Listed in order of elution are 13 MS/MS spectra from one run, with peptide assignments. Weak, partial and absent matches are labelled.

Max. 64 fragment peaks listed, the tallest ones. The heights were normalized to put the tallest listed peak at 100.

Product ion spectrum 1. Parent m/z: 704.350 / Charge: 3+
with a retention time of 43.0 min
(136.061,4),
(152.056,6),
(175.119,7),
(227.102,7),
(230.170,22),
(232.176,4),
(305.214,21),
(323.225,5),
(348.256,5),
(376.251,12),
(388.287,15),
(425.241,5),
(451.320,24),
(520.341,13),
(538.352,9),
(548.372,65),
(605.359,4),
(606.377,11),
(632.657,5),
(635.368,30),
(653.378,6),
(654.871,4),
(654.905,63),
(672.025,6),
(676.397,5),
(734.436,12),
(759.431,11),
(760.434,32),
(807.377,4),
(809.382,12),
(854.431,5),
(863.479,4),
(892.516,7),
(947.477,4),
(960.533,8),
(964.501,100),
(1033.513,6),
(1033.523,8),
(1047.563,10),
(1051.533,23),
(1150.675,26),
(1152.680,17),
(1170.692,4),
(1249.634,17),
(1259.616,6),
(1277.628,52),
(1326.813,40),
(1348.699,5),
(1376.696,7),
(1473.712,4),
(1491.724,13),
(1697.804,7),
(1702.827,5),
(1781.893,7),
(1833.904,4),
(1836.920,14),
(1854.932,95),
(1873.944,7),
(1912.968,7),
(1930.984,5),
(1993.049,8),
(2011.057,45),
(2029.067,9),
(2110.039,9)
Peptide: [TMTpro]-RASTEDSPEVDS[Phospho]K[TMTpro] as its M+2 isotope, probability 99%
PTMs: a TMTpro tag on the N-terminus, phosphorylation on S12 and a TMTpro tag on K13
Intensity explained: 36%
Taxon: Mus musculus
Explained peaks: whole tag 305.21, b5 2+ 425.24, y1 451.32, y2-H3PO4 520.34, y3-H3PO4 635.37, y4-H3PO4 734.44, y5-H3PO4 863.48, b6-NH3 947.48, y6-H3PO4 960.53, b6 964.50, b7-H2O 1033.52, y7-H3PO4 1047.56, b7 1051.53, a9 1249.63, b9-H2O 1259.62, b9 1277.63, a10 1348.70, b10 1376.70, b11-H2O 1473.71, b11 1491.72

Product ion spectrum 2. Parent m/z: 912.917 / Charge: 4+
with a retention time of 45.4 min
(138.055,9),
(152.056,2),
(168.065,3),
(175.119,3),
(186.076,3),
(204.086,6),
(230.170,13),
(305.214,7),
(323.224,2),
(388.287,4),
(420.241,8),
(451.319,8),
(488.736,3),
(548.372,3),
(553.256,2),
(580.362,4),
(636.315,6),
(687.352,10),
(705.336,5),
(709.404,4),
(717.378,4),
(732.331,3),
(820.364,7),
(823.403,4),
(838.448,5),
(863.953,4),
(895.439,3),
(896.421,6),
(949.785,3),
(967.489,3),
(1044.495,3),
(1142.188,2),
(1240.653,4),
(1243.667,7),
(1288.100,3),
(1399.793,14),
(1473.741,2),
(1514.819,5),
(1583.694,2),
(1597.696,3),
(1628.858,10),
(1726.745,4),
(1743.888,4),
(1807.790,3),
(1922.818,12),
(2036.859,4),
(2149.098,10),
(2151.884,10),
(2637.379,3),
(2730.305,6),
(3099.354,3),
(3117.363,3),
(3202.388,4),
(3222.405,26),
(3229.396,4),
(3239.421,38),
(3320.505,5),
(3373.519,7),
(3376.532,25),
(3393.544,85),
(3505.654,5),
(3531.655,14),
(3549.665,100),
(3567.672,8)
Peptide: [TMTpro]-DTDSDREAGTET[Phospho]GGEN[Deamidated]NDK[TMTpro]EEEEK[TMTpro], probability 70%; [TMTpro]-DTDS[Phospho]DREAGTETGGENNDK[TMTpro]EEEEK[TMTpro] as its M+1 isotope, probability 15%
Taxon: Mus musculus
Explained peaks under the best match: whole tag 305.21, b1 420.24, y1 451.32, b6-H2O 2+ 488.74, b7-H2O 2+ 553.26, y2 580.36, b3 636.32, b4-H2O 705.34, y3 709.40, b11-H2O 2+ 732.33, b5-H2O 820.36, y4 838.45, y5 967.49, y6 1399.79, y7 1514.82, y8 1628.86, y9 1743.89, b15-H3PO4 1807.79, b16-H3PO4 1922.82, b17-H3PO4 2036.86, b18-H3PO4 2151.88, y23 3229.40

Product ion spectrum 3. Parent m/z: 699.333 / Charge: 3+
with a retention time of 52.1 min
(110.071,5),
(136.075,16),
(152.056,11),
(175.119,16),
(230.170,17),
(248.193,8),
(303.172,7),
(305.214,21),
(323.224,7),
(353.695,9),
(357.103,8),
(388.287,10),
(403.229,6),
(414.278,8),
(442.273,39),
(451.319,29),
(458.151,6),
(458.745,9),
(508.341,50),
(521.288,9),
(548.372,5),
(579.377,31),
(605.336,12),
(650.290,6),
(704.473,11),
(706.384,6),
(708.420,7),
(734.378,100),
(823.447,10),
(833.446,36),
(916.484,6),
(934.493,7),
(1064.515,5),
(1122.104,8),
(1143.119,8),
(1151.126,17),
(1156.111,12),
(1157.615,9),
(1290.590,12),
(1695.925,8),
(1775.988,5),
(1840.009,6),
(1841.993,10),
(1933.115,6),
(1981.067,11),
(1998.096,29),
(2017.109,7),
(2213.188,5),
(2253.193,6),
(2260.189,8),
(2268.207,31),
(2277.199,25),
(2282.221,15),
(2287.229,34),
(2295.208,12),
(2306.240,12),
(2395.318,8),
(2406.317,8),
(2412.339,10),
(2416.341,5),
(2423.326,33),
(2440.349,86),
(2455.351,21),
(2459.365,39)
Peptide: [TMTpro]-HYEVTGS[Phospho]DDEAGK[TMTpro], probability 90%; [TMTpro]-HYEVT[Phospho]GSDDEAGK[TMTpro], probability 10%
The peaks do not settle the modification site.
PTMs: a TMTpro tag on the N-terminus, phosphorylation on S7 and a TMTpro tag on K13
Intensity explained: 40%
Taxon: Mus musculus
Termini: one end was not made by the enzyme
Explained peaks under the best match: imm H 110.07, imm Y 136.08, b2 2+ 303.17, whole tag 305.21, a1 414.28, b1 442.27, y1 451.32, b5-H2O 2+ 458.75, y2 508.34, y3 579.38, b2 605.34, a3 706.38, y4 708.42, b3 734.38, y5 823.45, b4 833.45, b5-H2O 916.48, b5 934.49, y8-H3PO4 1064.52, b9-H3PO4 1290.59

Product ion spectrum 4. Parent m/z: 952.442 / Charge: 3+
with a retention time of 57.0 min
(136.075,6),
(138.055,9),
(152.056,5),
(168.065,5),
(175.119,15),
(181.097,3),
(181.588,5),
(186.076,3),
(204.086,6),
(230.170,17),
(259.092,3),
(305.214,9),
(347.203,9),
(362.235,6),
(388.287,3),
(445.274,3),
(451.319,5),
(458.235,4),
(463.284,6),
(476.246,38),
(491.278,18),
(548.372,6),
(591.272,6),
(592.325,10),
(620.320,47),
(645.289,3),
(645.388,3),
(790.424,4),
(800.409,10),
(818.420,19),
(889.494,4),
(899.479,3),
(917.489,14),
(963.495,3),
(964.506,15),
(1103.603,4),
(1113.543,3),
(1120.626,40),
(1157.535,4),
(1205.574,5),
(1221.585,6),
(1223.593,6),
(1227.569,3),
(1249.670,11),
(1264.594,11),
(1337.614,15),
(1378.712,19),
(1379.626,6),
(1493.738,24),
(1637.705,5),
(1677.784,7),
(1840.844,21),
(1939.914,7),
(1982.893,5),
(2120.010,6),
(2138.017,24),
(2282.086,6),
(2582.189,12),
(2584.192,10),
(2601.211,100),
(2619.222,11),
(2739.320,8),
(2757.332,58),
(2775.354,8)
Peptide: [TMTpro]-GEEPTVYS[Phospho]DDEEPK[TMTpro]DETAR, probability 99%
PTMs: a TMTpro tag on the N-terminus, phosphorylation on S8 and a TMTpro tag on K14
Intensity explained: 54%
Taxon: Mus musculus
Termini: one end was not made by the enzyme
Explained peaks: imm Y 136.08, y1 175.12, internal-EE 259.09, whole tag 305.21, y3 347.20, b1 362.24, y4-H2O 458.24, a2 463.28, y4 476.25, b2 491.28, y5 591.27, a3 592.33, b3 620.32, internal-PK[TMTpro]D 645.39, a5 790.42, b5-H2O 800.41, b5 818.42, a6 889.49, b6-H2O 899.48, b6 917.49, y7-NH3 1103.60, y7 1120.63, y8 1249.67, b9-H3PO4 1264.59, y9 1378.71, b10-H3PO4 1379.63, y10 1493.74, b12-H3PO4 1637.71, y12-H3PO4 1677.78, y13-H3PO4 1840.84, y14-H3PO4 1939.91, y16-H3PO4 2138.02, b15-H3PO4 2282.09

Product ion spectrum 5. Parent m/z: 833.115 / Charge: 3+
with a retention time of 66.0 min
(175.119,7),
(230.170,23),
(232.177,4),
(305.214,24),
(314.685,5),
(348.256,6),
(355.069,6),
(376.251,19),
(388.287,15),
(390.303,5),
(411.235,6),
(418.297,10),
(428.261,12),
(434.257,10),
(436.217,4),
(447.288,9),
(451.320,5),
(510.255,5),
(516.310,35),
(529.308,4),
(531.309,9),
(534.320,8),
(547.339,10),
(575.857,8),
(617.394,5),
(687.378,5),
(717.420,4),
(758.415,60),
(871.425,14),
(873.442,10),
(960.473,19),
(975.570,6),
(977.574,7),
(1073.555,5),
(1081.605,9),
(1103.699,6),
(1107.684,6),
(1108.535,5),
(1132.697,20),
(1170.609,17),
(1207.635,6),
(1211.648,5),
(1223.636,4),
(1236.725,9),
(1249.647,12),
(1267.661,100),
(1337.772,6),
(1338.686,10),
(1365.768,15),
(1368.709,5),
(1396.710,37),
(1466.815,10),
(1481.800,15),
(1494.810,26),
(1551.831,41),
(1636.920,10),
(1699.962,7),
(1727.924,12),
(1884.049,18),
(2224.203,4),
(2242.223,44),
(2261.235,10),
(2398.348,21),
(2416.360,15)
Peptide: [TMTpro]-AASPSK[TMTpro]PPIS[Phospho]N[Deamidated]ASATPVGR, probability 90%
PTMs: a TMTpro tag on the N-terminus, a TMTpro tag on K6, phosphorylation on S10 and deamidation on N11
Intensity explained: 28%
Taxon: Mus musculus
Explained peaks: y1 175.12, whole tag 305.21, a1 348.26, b1 376.25, y4-NH3 411.24, y4 428.26, b2 447.29, b3-H2O 516.31, y5 529.31, b3 534.32, b6 2+ 575.86, internal-PSK[TMTpro] 617.39, y7 687.38, y8 758.42, y9 873.44, b6-H2O 1132.70, y13-H3PO4 1249.65

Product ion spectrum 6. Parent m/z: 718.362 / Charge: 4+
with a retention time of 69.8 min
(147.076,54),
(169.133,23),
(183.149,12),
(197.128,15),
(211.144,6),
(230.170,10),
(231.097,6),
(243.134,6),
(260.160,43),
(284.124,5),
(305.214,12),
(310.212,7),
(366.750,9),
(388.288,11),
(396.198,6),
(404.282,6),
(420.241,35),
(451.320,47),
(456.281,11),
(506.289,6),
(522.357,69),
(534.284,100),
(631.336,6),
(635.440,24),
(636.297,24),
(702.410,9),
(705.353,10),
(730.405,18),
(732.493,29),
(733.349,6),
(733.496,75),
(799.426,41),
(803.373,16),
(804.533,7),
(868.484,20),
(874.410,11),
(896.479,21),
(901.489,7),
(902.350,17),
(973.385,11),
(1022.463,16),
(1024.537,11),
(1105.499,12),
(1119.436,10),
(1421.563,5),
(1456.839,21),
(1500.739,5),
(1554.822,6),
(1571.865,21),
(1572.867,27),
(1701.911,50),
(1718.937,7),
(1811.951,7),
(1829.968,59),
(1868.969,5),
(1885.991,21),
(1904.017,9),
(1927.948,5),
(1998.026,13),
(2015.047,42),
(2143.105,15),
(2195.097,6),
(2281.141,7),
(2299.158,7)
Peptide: [TMTpro]-DNPVS[Phospho]PQK[TMTpro]DEQGQQSSPVLQ as its M+1 isotope, probability 98%
PTMs: a TMTpro tag on the N-terminus, phosphorylation on S5 and a TMTpro tag on K8
Intensity explained: 39%
Taxon: Mus musculus
Explained peaks: y1 147.08, y2-NH3 243.13, y2 260.16, whole tag 305.21, internal-PVL 310.21, b1 420.24, y4 456.28, a2 506.29, b2 534.28, b3 631.34, a4 702.41, b4 730.41, b5-H3PO4 799.43, b6-H3PO4 896.48, b7-H3PO4 1024.54, b8-H3PO4 1456.84, b8 1554.82, b9-H3PO4 1571.87, b9-H3PO4 iso1 1572.87, b12-H3PO4 1885.99

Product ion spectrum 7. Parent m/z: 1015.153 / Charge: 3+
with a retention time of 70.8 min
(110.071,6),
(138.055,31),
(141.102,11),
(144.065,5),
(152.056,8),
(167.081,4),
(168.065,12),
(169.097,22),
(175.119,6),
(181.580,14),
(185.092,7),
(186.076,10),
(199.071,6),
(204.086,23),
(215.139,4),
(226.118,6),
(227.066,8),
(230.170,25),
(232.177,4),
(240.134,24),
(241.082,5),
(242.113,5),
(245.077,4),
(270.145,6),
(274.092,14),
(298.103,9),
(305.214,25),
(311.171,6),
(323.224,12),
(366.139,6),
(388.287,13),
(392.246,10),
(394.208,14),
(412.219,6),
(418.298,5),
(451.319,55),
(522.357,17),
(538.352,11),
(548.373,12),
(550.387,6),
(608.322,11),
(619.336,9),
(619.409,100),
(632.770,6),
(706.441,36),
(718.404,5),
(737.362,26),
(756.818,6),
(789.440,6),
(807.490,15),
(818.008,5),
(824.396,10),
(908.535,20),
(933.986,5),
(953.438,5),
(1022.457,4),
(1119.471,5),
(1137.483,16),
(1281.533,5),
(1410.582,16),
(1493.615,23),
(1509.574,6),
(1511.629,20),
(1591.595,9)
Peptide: [TMTpro]-SSEESES[Phospho]DSGETPAAATLTTSPAK[TMTpro] as its M+2 isotope, probability 85%; [TMTpro]-SSEESESDS[Phospho]GETPAAATLTTSPAK[TMTpro] as its M+2 isotope, probability 15%
The peaks do not settle the modification site.
PTMs: a TMTpro tag on the N-terminus, phosphorylation on S7 and a TMTpro tag on K24
Intensity explained: 58%
Taxon: Mus musculus
Explained peaks under the best match: internal-PA-CO 141.10, internal-SP-H2O 167.08, internal-PA 169.10, internal-SP 185.09, internal-TL 215.14, internal-PAA 240.13, internal-TPA 270.15, whole tag 305.21, internal-PAAA 311.17, b1 392.25, internal-PAAAT 412.22, y1 451.32, y2 522.36, b3 608.32, y3 619.41, y4 706.44, b4 737.36, y5 807.49, b5 824.40, y6 908.54, b6 953.44, b7-H3PO4 1022.46, b8-H3PO4 1137.48, b10-H3PO4 1281.53, b11-H3PO4 1410.58, b12-H3PO4 1511.63, b12-H2O 1591.60

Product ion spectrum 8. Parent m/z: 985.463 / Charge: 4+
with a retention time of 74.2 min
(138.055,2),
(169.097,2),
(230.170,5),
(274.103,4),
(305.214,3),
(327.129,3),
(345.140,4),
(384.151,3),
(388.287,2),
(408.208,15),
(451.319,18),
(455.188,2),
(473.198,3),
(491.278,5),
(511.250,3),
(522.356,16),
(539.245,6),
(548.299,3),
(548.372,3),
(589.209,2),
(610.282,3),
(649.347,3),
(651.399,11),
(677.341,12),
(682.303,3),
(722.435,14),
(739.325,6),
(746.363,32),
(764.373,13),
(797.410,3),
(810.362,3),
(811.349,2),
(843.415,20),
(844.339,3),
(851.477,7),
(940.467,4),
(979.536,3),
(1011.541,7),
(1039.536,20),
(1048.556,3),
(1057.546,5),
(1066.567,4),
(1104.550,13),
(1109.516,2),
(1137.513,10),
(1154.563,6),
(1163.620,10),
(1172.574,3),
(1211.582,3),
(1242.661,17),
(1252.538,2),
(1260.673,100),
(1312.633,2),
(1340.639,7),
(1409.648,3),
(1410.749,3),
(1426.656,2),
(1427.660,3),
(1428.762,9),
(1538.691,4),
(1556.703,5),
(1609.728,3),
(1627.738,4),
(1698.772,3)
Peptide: [TMTpro]-GEGESPPVN[Deamidated]GT[Phospho]DEAAGATGDAIEPAPPSQEAEAK[TMTpro], probability 90%
PTMs: a TMTpro tag on the N-terminus, deamidation on N9, phosphorylation on T11 and a TMTpro tag on K34
Intensity explained: 78%
Taxon: Mus musculus
Explained peaks: internal-PA 169.10, internal-GES 274.10, whole tag 305.21, internal-SQE-H2O 327.13, internal-SQE 345.14, y1 451.32, b2 491.28, y2 522.36, internal-PPSQE 539.25, b3 548.30, internal-PPSQEA 610.28, a4 649.35, y3 651.40, b4 677.34, y4 722.44, b5-H2O 746.36, b5 764.37, b6-H2O 843.42, y5 851.48, b7-H2O 940.47, y6 979.54, b8-H2O 1039.54, y7-H2O 1048.56, b8 1057.55, y7 1066.57, b9-H2O 1154.56, y8 1163.62, b9 1172.57, b10-H2O 1211.58, y9-H2O 1242.66, y9 1260.67, b11-H3PO4 1312.63, y11-H2O 1410.75, b12-H3PO4 1427.66, y11 1428.76, b13-H3PO4 1556.70, b14-H3PO4 1627.74, b15-H3PO4 1698.77

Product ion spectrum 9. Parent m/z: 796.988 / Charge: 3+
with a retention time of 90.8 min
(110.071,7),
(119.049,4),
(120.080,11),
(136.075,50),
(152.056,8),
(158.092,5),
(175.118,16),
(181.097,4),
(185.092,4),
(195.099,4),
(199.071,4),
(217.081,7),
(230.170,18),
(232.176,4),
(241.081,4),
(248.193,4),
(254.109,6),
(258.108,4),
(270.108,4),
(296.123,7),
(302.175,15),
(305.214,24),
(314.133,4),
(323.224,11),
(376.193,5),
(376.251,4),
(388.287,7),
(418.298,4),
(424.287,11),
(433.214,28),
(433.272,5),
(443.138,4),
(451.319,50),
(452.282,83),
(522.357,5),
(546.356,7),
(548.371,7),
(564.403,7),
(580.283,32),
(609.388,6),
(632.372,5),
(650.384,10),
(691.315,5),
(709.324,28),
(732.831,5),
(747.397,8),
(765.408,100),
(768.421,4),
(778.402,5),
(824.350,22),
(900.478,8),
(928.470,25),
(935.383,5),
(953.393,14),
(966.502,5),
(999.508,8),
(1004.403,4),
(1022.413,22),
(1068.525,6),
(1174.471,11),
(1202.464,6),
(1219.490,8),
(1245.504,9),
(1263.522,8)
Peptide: [TMTpro]-FPTDYAS[Phospho]TS[Phospho]EDEFGSNR as its M+2 isotope, probability 75%; [TMTpro]-FPTDYAST[Phospho]S[Phospho]EDEFGSNR as its M+2 isotope, probability 20%
The peaks do not settle the modification site.
Taxon: Mus musculus
Explained peaks under the best match: imm F 120.08, imm Y 136.08, y1-NH3 158.09, y1 175.12, internal-TD-H2O 199.07, internal-TD 217.08, internal-PTD-H2O 296.12, whole tag 305.21, internal-PTD 314.13, y3 376.19, a1 424.29, y4 433.21, b1 452.28, y5 580.28, b3-H2O 632.37, b3 650.38, y6-H2O 691.32, y6 709.32, b4-H2O 747.40, b4 765.41, y7 824.35, a5 900.48, b5 928.47, y8-H2O 935.38, y8 953.39, b6 999.51, y9-H3PO4 1022.41, b7-H3PO4 1068.53

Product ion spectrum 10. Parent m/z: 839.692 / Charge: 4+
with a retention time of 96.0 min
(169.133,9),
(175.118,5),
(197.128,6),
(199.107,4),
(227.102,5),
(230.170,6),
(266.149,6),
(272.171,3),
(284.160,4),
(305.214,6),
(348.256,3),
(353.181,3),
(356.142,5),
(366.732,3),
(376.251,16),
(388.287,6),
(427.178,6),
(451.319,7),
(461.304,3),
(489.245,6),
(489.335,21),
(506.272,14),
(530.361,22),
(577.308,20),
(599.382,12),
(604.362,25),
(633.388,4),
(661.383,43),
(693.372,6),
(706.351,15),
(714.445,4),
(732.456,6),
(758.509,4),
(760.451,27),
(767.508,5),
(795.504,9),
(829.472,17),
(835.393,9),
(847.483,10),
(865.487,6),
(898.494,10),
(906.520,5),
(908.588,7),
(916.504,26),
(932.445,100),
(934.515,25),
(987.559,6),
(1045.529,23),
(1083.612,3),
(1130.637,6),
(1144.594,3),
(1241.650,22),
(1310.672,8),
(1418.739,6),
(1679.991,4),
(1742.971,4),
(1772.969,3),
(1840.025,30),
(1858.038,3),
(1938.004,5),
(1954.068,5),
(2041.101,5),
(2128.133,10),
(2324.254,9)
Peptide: [TMTpro]-ALN[Deamidated]GVSSPVSSNPK[TMTpro]S[Phospho]PVLPEEAPFSR, probability 90%
PTMs: a TMTpro tag on the N-terminus, deamidation on N3, a TMTpro tag on K14 and phosphorylation on S15
Intensity explained: 83%
Taxon: Mus musculus
Explained peaks: internal-PV-CO 169.13, y1 175.12, internal-PV 197.13, internal-PE-CO 199.11, internal-PE 227.10, internal-SPV-H2O 266.15, internal-SPV 284.16, whole tag 305.21, a1 348.26, internal-PEE 356.14, b1 376.25, y4-NH3 489.25, b2 489.34, y4 506.27, internal-PK[TMTpro] 530.36, y5 577.31, b3 604.36, a4 633.39, b4 661.38, y6 706.35, a5 732.46, b5 760.45, b6-H2O 829.47, y7 835.39, b6 847.48, a7 906.52, b7-H2O 916.50, y8 932.45, b7 934.52, y9 1045.53, b9 1130.64, y10 1144.59, y11 1241.65, y12-H3PO4 1310.67, b12 1418.74, y13-H3PO4 1742.97, y14-H3PO4 1840.03, y14 1938.00, y15-H3PO4 1954.07, y16-H3PO4 2041.10, y17-H3PO4 2128.13, y19-H3PO4 2324.25

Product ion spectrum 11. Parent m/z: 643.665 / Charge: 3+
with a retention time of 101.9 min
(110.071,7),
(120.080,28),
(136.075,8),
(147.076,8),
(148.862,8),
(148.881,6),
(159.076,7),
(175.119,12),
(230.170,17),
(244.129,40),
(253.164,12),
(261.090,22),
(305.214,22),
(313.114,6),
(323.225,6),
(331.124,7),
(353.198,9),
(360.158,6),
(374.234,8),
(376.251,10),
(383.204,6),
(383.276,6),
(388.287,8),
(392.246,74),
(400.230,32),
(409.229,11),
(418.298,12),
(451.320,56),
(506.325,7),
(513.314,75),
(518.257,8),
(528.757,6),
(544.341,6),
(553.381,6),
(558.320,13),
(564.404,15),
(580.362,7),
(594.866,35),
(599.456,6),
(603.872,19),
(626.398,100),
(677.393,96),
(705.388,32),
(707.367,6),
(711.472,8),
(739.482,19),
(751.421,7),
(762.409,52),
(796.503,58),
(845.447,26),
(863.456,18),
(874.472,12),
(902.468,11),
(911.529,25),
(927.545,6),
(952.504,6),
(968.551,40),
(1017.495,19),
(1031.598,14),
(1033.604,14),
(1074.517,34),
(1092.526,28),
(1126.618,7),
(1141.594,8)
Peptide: [TMTpro]-SPS[Phospho]FGTGDGLLLRPQ, probability 95%
PTMs: a TMTpro tag on the N-terminus and phosphorylation on S3
Intensity explained: 53%
Taxon: Mus musculus
Termini: one end was not made by the enzyme
Explained peaks: imm F 120.08, y1 147.08, internal-GT 159.08, y2 244.13, whole tag 305.21, internal-GTGD 331.12, y3-NH3 383.20, internal-LLR 383.28, b1 392.25, y3 400.23, y4 513.31, b3-H3PO4 558.32, y5 626.40, b4-H3PO4 705.39, y6 739.48, b5-H3PO4 762.41, y7 796.50, b6-H3PO4 863.46, y8 911.53, y9 968.55, b9-H3PO4 1092.53, y11 1126.62

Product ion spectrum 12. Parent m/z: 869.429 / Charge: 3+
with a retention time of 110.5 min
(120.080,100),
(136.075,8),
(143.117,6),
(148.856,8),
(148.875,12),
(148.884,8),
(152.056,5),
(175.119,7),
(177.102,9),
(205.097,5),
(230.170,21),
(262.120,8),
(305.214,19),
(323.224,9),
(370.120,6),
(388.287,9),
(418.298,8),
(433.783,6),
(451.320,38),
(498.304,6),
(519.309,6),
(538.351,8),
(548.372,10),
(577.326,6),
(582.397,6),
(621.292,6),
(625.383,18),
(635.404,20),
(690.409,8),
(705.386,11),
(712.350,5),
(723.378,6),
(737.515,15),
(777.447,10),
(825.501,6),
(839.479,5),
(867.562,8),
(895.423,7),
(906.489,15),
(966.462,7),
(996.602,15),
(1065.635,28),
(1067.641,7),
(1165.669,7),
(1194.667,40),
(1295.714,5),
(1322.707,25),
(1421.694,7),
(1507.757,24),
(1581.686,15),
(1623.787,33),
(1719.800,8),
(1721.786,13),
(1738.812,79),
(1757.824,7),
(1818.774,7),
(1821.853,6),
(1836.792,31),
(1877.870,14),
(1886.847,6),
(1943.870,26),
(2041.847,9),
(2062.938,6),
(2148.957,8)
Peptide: [TMTpro]-LDPFES[Phospho]SDPFSSSSISSK[TMTpro] as its M+1 isotope, probability 45%; [TMTpro]-LDPFESS[Phospho]DPFSSSSISSK[TMTpro] as its M+1 isotope, probability 30%
The peaks do not settle the modification site.
Explained peaks under the best match: imm F 120.08, whole tag 305.21, b1 418.30, y1 451.32, y2 538.35, y3 625.38, y11 2+ 723.38, b4 777.45, y5 825.50, b5 906.49, b10-H3PO4 1421.69

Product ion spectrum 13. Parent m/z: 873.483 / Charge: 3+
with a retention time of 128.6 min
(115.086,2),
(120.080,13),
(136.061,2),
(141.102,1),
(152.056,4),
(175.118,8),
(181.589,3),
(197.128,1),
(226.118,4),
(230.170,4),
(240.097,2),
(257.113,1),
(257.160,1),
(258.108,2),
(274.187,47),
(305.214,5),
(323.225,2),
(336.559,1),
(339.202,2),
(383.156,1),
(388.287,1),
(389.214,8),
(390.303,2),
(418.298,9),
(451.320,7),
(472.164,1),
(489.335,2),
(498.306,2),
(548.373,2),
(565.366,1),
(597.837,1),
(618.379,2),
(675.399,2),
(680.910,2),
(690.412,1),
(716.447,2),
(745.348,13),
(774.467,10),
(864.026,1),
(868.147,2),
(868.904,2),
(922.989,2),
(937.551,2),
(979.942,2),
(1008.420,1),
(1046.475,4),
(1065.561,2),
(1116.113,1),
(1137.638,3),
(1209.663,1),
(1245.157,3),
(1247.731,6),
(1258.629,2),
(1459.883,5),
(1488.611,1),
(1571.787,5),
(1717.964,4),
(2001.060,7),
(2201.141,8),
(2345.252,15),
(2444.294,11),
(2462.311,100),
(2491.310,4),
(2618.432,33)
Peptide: unassigned

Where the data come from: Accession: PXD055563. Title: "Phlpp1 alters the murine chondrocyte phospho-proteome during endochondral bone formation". organism=Mus musculus. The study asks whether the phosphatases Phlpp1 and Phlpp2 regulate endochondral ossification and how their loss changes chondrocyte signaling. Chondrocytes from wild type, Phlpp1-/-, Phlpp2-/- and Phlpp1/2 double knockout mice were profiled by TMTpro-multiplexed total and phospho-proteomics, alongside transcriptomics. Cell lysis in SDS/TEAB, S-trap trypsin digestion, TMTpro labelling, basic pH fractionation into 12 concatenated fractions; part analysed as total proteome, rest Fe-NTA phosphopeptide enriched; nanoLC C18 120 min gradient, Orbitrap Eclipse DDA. The sample: material: chondrocytes; extract: phosphopeptide enriched (Fe-NTA); fraction: 11. Peptides were produced with trypsin as the protease.